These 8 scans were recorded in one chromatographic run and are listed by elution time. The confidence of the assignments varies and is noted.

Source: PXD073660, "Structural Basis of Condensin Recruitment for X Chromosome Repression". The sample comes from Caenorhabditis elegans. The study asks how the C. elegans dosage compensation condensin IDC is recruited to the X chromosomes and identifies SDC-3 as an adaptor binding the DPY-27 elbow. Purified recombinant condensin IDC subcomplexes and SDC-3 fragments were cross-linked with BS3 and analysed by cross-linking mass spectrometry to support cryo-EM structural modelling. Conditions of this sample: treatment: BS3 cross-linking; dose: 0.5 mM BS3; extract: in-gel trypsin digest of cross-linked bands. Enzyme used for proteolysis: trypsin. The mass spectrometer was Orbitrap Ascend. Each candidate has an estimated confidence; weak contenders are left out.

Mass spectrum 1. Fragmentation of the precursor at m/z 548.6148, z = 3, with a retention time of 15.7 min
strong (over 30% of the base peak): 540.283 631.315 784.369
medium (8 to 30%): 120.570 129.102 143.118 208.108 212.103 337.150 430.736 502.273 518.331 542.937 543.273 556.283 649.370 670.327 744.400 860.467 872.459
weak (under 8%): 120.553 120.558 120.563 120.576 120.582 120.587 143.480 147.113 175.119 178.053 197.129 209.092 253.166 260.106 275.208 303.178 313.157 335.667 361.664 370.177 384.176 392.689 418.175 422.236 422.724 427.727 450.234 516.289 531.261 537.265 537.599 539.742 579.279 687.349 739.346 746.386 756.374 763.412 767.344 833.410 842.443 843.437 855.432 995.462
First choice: IRND[Carbamidomethyl]NNPNMSGVKK [0.50]; or [Carbamidomethyl]-IRNDNNPNMSGVKK [0.15]
Explained peaks (first sequence):
129.10,y1-H2O
147.11,y1
253.17,b2-NH3
275.21,y2
335.67,b5^2
384.18,b6-NH3^2
392.69,b6^2
430.74,y8^2
518.33,y5
542.94,p-NH3^3
543.27,p-NH3^3+i
556.28,b4
649.37,y6
670.33,b5
746.39,y7-NH3
756.37,a6
763.41,y7
767.34,b6-NH3
784.37,b6
843.44,y8-NH3
860.47,y8
995.46,b8

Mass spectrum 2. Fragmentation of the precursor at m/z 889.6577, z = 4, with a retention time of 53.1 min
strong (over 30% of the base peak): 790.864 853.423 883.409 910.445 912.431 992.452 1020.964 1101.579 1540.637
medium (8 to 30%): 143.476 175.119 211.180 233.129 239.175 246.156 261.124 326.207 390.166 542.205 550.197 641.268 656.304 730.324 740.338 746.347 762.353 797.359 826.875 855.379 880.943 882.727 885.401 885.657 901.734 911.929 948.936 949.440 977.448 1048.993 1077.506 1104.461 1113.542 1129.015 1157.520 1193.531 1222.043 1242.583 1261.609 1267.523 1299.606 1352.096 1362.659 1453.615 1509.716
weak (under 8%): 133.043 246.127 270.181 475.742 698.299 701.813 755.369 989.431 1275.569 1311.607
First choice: MTDGHVVLPYEC[Carbamidomethyl]ISMIEPH[Carbamidomethyl]REAYEEHEAR [0.15]; or MTDGHVVLPYEC[Carbamidomethyl]ISMIEPHREAYEEH[Carbamidomethyl]EAR [0.15]; or MTDGHVVLPYE[Carbamidomethyl]C[Carbamidomethyl]ISMIEPHREAYEEHEAR [0.05]; or MTDGHVVLPYEC[Carbamidomethyl]ISMIEPHREAYEE[Carbamidomethyl]HEAR [0.05]
Explained peaks (first sequence):
133.04,Imm-C(cam)
175.12,y1
246.16,y2
390.17,int PYE
475.74,b9^2
542.21,b5
550.20,int PYEC[Carbamidomethyl]
641.27,b6
701.81,b12^2
740.34,b7
790.86,y12^2
853.42,b8
855.38,y13^2
885.40,p-NH3^4
885.66,p-NH3^4+i
901.73,y21^3
911.93,y14^2
912.43,y14^2+i
977.45,y15^2
1020.96,y16^2
1077.51,y17^2
1113.54,b10
1157.52,y18^2
1222.04,y19^2
1242.58,b11
1352.10,y21^2

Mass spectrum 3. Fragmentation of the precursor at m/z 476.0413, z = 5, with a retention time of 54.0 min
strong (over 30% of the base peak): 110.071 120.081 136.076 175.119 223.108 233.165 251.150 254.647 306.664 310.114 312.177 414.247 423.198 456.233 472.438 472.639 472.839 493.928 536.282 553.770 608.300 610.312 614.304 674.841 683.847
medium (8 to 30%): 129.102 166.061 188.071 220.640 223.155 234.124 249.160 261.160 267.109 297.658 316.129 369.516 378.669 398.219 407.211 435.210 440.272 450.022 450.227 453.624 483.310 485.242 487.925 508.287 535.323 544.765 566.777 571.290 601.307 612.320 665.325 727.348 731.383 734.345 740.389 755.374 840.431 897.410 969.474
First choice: IHGDLES[Dehydrated]YIFLHELDGDKHR [0.80]
Explained peaks:
110.07,Imm-H
120.08,Imm-F
136.08,Imm-Y
175.12,y1
220.64,y3^2
223.16,a2
233.17,int IF-CO
251.15,b2
261.16,int IF
267.11,int HE
297.66,y5-H2O^2
306.66,y5^2
310.11,int HGD
312.18,y2
369.52,y9^3
398.22,int FLH
407.21,y10^3
423.20,b4
440.27,y3
456.23,y11^3
472.44,p-H2O^5
472.64,p-NH3^5
472.84,p-NH3^5+i
485.24,y8^2
493.93,y12^3
508.29,a5
536.28,b5
544.77,y9-H2O^2
553.77,y9^2
571.29,y14^3
601.31,y10-H2O^2
610.31,y10^2
612.32,y5
614.30,y15^3
665.33,b6
674.84,y11-H2O^2
683.85,y11^2
727.35,y6
731.38,y12-H2O^2
734.35,b7
740.39,y12^2
840.43,y7
897.41,b8
969.47,y8

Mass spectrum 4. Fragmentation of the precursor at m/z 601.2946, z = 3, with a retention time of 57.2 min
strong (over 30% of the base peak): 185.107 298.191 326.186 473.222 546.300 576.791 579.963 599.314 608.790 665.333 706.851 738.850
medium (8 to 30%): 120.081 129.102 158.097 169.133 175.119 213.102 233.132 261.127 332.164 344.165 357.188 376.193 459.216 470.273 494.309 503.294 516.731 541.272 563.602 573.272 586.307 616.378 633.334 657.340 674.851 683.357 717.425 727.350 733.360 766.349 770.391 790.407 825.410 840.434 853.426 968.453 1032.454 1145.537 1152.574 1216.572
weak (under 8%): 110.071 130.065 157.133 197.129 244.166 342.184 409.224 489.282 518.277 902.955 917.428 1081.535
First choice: [Acetyl]-LWMIALDM[Oxidation]SHGINSR [0.85]
Explained peaks:
110.07,Imm-H
175.12,y1
342.18,b2
376.19,y3
459.22,y8^2
473.22,b3
489.28,y4
516.73,y9^2
541.27,y10-CH4SO^2
546.30,y5
573.27,y10^2
576.79,y11-CH4SO^2
579.96,p-CH4SO^3
586.31,b4
608.79,y11^2
633.33,y12-CH4SO^2
657.34,b5
665.33,y12^2
683.36,y6
770.39,y7
853.43,y8-CH4SO
917.43,y8
968.45,y9-CH4SO
1032.45,y9
1081.54,y10-CH4SO
1145.54,y10
1152.57,y11-CH4SO
1216.57,y11

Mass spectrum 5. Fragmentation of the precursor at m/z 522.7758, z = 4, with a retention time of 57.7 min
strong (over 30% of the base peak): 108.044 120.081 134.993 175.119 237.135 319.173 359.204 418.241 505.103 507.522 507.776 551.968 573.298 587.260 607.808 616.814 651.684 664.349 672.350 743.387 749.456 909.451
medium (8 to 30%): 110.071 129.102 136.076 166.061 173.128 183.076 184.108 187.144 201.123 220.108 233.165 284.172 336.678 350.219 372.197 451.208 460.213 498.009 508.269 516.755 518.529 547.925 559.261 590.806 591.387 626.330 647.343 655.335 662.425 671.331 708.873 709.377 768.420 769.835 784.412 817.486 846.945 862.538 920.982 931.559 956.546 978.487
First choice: VHINGC[Carbamidomethyl]HTLLSLALS[Dehydrated]MPSR [0.85]
Explained peaks:
110.07,Imm-H
175.12,y1
237.14,b2
336.68,y6^2
350.22,b3
359.20,y3
372.20,y7^2
451.21,b8-H2O^2
460.21,b8^2
498.01,y18^4
516.76,b9^2
559.26,y5
573.30,b10^2
607.81,b11-H2O^2
616.81,b11^2
664.35,b12-H2O^2
672.35,y6
708.87,b13^2
709.38,b13^2+i
743.39,y7
784.41,y14^2

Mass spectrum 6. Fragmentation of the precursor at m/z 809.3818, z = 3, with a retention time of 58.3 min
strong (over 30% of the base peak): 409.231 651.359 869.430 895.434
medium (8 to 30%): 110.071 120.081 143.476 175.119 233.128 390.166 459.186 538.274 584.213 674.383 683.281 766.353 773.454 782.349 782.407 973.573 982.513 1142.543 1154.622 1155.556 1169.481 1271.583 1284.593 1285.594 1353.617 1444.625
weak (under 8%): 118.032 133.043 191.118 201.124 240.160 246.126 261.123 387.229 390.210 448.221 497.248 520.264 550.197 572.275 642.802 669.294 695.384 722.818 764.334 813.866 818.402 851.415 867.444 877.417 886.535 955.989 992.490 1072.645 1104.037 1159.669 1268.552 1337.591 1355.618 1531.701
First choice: [Delta:H(2)C(2)]-M[Oxidation]TDGHVVLPYEC[Carbamidomethyl]ISMIEPHR [0.30]
Explained peaks:
110.07,Imm-H
133.04,Imm-C(cam)
175.12,y1
201.12,int IS
233.13,int PY-CO
261.12,int PY
390.17,int PYE
409.23,y3
448.22,b8^2
520.26,y4-H2O
538.27,y4
550.20,int PYEC[Carbamidomethyl]
584.21,b5
642.80,b11^2
651.36,y5
683.28,b6
722.82,b12^2
764.33,b7-H2O
766.35,y12^2
782.35,b7
813.87,b14-H2O^2
851.42,y7-H2O
867.44,a8
869.43,y7
877.42,b8-H2O
895.43,b8
982.51,y8
992.49,b9
1142.54,y9
1155.56,b10
1271.58,y10
1284.59,b11
1285.59,b11+i
1444.63,b12
1531.70,y12

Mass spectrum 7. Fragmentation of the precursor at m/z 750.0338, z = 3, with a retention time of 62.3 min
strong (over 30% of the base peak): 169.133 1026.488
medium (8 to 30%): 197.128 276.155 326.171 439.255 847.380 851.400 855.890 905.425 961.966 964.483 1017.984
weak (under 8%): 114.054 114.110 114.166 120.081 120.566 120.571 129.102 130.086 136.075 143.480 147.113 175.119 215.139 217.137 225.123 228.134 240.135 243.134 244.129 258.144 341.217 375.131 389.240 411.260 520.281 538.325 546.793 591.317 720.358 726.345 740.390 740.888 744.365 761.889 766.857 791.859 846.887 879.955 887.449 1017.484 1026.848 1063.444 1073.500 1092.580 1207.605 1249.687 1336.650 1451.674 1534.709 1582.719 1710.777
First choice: [Delta:H(2)C(2)]-AVELVQMDEDKLMEAMIEK [0.80]
Explained peaks:
129.10,y1-H2O
130.09,y1-NH3
147.11,y1
169.13,a2
197.13,b2
215.14,int EL-CO
225.12,int EL-H2O
228.13,int VQ
243.13,int EL
244.13,int DK
258.14,y2-H2O
276.16,y2
326.17,b3
341.22,int LVQ
375.13,int QMD
389.24,y3
411.26,a4
439.26,b4
520.28,y4
538.33,b5
546.79,y9^2
591.32,y5
720.36,y6
726.35,y12^2
744.37,p-NH3^3
791.86,y13^2
846.89,y14-H2O^2
847.38,y14-NH3^2
851.40,y7
855.89,y14^2
905.43,y15^2
961.97,y16^2
964.48,y8
1017.48,y17-H2O^2
1017.98,y17-H2O^2+i
1026.49,y17^2
1092.58,y9
1207.61,y10
1336.65,y11
1451.67,y12
1582.72,y13
1710.78,y14

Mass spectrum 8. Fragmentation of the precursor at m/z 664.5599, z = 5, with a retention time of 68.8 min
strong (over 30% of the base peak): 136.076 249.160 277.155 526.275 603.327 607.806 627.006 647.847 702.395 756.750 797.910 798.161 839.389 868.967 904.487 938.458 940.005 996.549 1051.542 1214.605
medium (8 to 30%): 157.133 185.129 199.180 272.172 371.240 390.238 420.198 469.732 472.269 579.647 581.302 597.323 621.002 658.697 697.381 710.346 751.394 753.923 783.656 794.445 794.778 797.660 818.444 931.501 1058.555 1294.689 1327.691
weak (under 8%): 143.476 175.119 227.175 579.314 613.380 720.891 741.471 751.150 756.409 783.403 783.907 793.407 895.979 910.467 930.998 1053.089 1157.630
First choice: no peptide assigned